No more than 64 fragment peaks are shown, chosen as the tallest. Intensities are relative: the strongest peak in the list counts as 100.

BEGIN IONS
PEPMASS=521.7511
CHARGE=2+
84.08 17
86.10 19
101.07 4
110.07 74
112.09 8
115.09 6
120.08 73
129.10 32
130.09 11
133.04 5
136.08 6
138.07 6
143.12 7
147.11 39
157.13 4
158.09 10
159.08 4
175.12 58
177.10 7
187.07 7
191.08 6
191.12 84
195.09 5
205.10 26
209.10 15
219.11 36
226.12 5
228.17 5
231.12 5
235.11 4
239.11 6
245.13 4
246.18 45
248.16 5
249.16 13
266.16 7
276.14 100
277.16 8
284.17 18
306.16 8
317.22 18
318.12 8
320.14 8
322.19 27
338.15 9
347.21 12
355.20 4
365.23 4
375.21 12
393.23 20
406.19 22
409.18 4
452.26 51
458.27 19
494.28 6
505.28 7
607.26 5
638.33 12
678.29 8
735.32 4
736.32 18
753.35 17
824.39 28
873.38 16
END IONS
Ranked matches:
#1 AFADADPAHK: 99%
Modified residues: none
Precursor error: -0.3 ppm
Matched intensity: 48%
Cleavages seen: 6 of 9
From protein: High-affinity zinc uptake system binding-protein ZnuA (znuA, A0ABY3Z6J1)
Position in protein: 170-179
Residues the ladder does not order: A1-F2, A5-D6, P7-A8
Labelled peaks:
a2: 191.12
imm H: 110.07
imm F: 120.08
y4: 452.26
y1: 147.11
b2: 219.11
y1-H2O: 129.10
y8: 824.39
y7-NH3: 736.32
y2: 284.17
imm K-NH3: 84.08
y7: 753.35
internal AH: 209.10
y6: 638.33
y1-NH3: 130.09
internal PAH: 306.16
internal AD: 187.07
y2-H2O: 266.16
internal AD-CO: 159.08

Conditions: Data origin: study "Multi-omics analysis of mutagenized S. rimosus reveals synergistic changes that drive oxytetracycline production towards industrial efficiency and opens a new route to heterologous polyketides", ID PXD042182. Taxonomy: Streptomyces rimosus subsp. rimosus. Sample details: material: cells. The protease here was trypsin. Spectra from Q Exactive HF. Fragment peaks have been charge-reduced to 1+ wherever their charge could be determined.